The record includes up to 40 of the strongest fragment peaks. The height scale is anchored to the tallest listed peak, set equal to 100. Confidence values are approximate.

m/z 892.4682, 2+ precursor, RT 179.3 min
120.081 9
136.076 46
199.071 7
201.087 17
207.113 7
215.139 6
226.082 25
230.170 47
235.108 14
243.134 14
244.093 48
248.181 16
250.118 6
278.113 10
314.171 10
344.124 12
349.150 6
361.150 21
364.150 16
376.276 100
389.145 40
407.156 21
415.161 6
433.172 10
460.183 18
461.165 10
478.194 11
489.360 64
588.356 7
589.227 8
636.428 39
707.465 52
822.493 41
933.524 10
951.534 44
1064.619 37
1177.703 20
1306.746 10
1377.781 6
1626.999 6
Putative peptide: ENYAELLEDAFLK[TMT6plex]
Probability correct: 99%
Elemental formula: C79[13C]4H127N16[15N]O26
Precursor error: -1.4 ppm
Explained intensity: 91%
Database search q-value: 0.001
Protein: Collagen alpha-1(VI) chain (COL6A1, P12109)
Protein's organism: Homo sapiens
Measured neutral mass: 1782.922 Da
Order taken from the database: E1-N2
Ion assignments: 376.276: y1 +K[TMT6plex]; 489.360: y2 +L; 636.428: y3 +F; 707.465: y4 +A; 822.493: y5 +D; 951.534: y6 +E; 1064.619: y7 +L; 1177.703: y8 +L; 1306.746: y9 +E; 1377.781: y10 +A; 244.093: b2 +EN; 407.156: b3 +Y; 478.194: b4 +A; 933.524: y6-H2O; 226.082: b2-H2O; 389.145: b3-H2O; 460.183: b4-H2O; 461.165: b4-NH3; 589.227: b5-H2O; 201.087: int AE; 207.113: int YA-CO; 215.139: int EL-CO; 235.108: int YA; 243.134: int EL; 250.118: int NY-CO; 278.113: int NY; 314.171: int AEL; 349.150: int NYA; 364.150: int YAE; 120.081: F immonium; 136.076: Y immonium; 230.170: tag ion

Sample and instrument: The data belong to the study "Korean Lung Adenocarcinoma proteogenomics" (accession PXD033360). Derived from Homo sapiens. Experimental condition: material: lung tissue; clinical group: never-smoker lung adenocarcinoma without EGFR or ALK alteration; extract: tryptic peptides, high-pH reversed-phase fraction, global proteome; fraction: 20. Proteins were proteolysed with trypsin. Fragmentation was carried out by HCD, with Q Exactive as the instrument.